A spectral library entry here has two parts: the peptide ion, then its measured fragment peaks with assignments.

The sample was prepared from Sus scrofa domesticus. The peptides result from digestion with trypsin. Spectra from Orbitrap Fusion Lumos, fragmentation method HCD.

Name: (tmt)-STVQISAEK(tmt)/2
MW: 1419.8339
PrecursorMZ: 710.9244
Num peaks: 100
110.07 29
133.04 18
158.09 21
158.14 21
159.08 26 internal-SA
167.08 19
171.08 34
173.13 27 internal-TV-CO
173.15 52
175.12 95
175.16 45
176.16 102
176.17 30
181.59 53
181.60 24
183.11 24 internal-TV-H2O
186.15 49
188.16 110
188.17 28
197.13 19
201.12 32 internal-TV
211.11 32
214.15 36 internal-QI-CO
217.08 20
218.15 26
226.12 22
228.10 20
228.13 37 internal-VQ
229.17 24
230.17 999 cleaved tag
230.18 96
242.15 25 internal-QI
248.18 52
268.13 20
270.14 26
287.19 26
289.21 126 a1
301.21 20
304.16 19
311.17 19 internal-TVQ-H2O
313.24 26
317.20 208 b1
329.18 48 internal-TVQ
329.24 41
330.18 19
331.22 19
345.20 19
358.23 18
359.21 27
367.23 21
372.24 29
374.22 62
376.28 346 y1
386.26 32
390.25 126 a2
400.24 77 b2-H2O
418.25 364 b2
445.30 37
471.31 20
473.29 56
487.31 32 y2-H2O
489.32 181 a3
499.31 58 b3-H2O
505.32 154 y2
506.26 26
517.32 374 b3
518.35 21
531.30 37
534.35 106
576.36 128 y3
615.37 25
617.38 154 a4
627.37 32 b4-H2O
629.84 23
645.38 763 b4
663.39 438 y4
669.37 28
670.38 28
680.33 25
681.34 28
701.92 34 parent-H2O^2
702.41 26 parent-NH3^2
730.47 63 a5
758.46 193 b5
776.47 209 y5
827.48 61 b6-H2O
845.49 142 b6
886.52 28 y6-H2O
887.50 60 y6-NH3
898.52 49 b7-H2O
904.53 135 y6
916.53 51 b7
1003.60 79 y7
1045.57 74 b8
1063.58 18
1104.64 36 y8
1191.68 20
1262.72 87
1263.71 160
1266.72 53
How sure: near certain

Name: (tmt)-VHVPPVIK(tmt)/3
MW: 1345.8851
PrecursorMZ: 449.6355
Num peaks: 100
110.07 216 imm. H
116.07 16
120.08 184
136.08 130
143.12 22
158.09 25
166.09 104
167.12 37 internal-PP-CO
169.13 217 internal-VP-CO
170.08 30
173.15 23
175.12 111
175.16 24
176.16 39
181.59 15
186.15 18
188.16 45
193.64 40
195.11 36 internal-PP
197.13 131 internal-VP
198.08 74
209.14 31
219.65 116
223.65 49
229.17 21
230.17 744 cleaved tag
230.18 38
233.65 62 b2^2
237.12 18
247.20 40
248.18 28
253.18 36
273.21 30
276.18 26
277.12 34
283.19 29 b3^2
288.20 58
294.11 17
294.18 39 internal-VPP
301.24 265 a1
302.17 23
312.12 17
315.26 68
317.70 116
328.24 18
328.25 18
329.24 666 b1
331.25 19
331.69 57
331.71 19 b4^2
340.70 148
343.24 53 y4^2
343.26 39
345.20 83
353.22 22
359.21 32
360.28 23
369.24 76
375.27 17
376.22 258
376.28 567 y1
391.77 68 y5^2
393.23 17
400.28 16
404.30 16
407.26 20 internal-PPVI
414.22 19
422.31 28
431.24 70
434.18 18
438.30 228 a2
459.24 291
465.29 22
466.30 999 b2
473.33 91
477.32 156
488.32 46
488.36 15
489.36 682 y2
499.34 17
515.32 23
516.31 152
537.37 114 a3
544.33 90
565.37 212 b3
572.32 70
588.43 289 y3
593.30 17
594.30 24
617.36 62
645.36 151
647.43 55
670.39 17
685.48 343 y4
700.38 24
716.39 22
740.37 42
744.38 19
757.40 30
782.53 36 y5
How sure: near certain

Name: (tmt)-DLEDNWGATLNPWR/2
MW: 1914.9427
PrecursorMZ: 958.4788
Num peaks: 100
110.07 130
120.08 114
136.08 183
138.05 131
141.10 28
158.09 53 y1-NH3
159.09 110 imm. W
167.08 33
168.07 34
169.10 26
169.13 48
171.11 42
173.09 26
173.15 50
175.12 204 y1
175.16 38
176.16 53
181.10 88
181.59 97
185.09 47
186.15 42
188.16 124
195.08 27
195.11 25
197.13 50
198.09 26
199.07 28
199.11 62
201.12 36
204.09 54
212.10 41
213.09 43
215.14 45
226.12 36
227.10 127
229.12 29
229.17 32
230.17 999 cleaved tag
248.18 97
249.16 26
256.14 33
263.07 32
273.21 97
284.14 39
298.14 26
301.21 37
315.26 43
317.20 71 a1
331.22 32
339.17 30
343.25 74
344.17 37 y2-NH3
345.20 201 b1
350.10 37
359.21 41
376.28 360
399.21 27
418.25 53
420.23 103 y7-H2O^2
429.23 28 y7^2
430.29 45 a2
441.22 84 y3-NH3
446.24 170
447.31 106
454.19 27
455.74 41
457.30 27
458.25 60 y3
458.28 51 b2
472.20 33 internal-LEDN
474.24 35
489.36 34
517.32 53
534.34 27
545.31 150
555.27 59 y4-NH3
560.40 90
572.29 31 y4
587.32 40 b3
614.33 25
631.36 44
659.36 447
664.32 49
676.32 37
689.44 34
702.35 116 b4
719.34 26
747.36 45
778.36 53
786.49 225
816.39 64 b5
839.44 43 y7-H2O
857.46 96 y7
900.49 32
901.52 34
928.49 54
1059.49 42 b7
1130.55 92
1213.58 38 b9-H2O
1214.60 70 y10
How sure: near certain

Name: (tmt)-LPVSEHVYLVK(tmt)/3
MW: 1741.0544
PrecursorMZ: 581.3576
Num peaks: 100
110.07 558 imm. H
110.07 13
110.08 13
120.08 39
136.08 56 imm. Y
158.09 16
169.13 31 internal-PV-CO
173.15 17
175.12 54
175.16 16
176.16 32
181.59 25
188.16 35
197.13 44 internal-PV
199.07 17 internal-SE-H2O
209.14 60 internal-HV-CO
217.08 18 internal-SE
221.10 36
229.17 18
230.17 479 cleaved tag
230.18 26
235.14 30 internal-VY-CO
237.13 26 internal-HV
239.11 18 internal-EH-CO
248.18 15
249.10 34 internal-EH-H2O
249.16 28 internal-YL-CO
256.19 12
263.14 39 internal-VY
266.15 15 internal-PVS-H2O
267.11 47 internal-EH
277.15 14 internal-YL
284.16 30 internal-PVS
315.26 144 a1
317.20 12
318.12 14
331.25 15
336.13 26 internal-SEH-H2O
342.25 24
343.25 439 b1
354.14 40 internal-SEH
367.23 34
368.23 35
375.27 14
376.28 457 y1
377.24 16
382.19 14
385.21 15
395.19 17
413.20 32 internal-PVSE
414.29 28
423.75 21
431.32 13
432.76 122
437.75 62 b6-H2O^2
440.31 46 b2
446.26 33
446.76 411 b6^2
463.31 29
473.29 15
474.34 20
475.34 353 y2
480.26 13
482.29 20
489.36 33
496.29 72 b7^2
511.38 51 a3
522.27 26
539.37 182 b3
542.35 40
550.26 33 internal-PVSEH
577.82 13 b8^2
587.43 12
588.43 245 y3
598.41 42 a4
607.33 12
608.40 97 b4-H2O
613.39 20
625.40 15
626.41 231 b4
636.35 17
636.43 13
637.43 15
709.44 32
725.44 12
726.45 12
727.45 259 a5
737.44 103 b5-H2O
742.43 12
750.49 17
751.49 435 y4
754.45 47
755.45 999 b5
850.56 108 y5
864.51 24 a6
892.51 48 b6
932.45 12
987.62 13 y6
1003.48 25
1007.49 12
How sure: near certain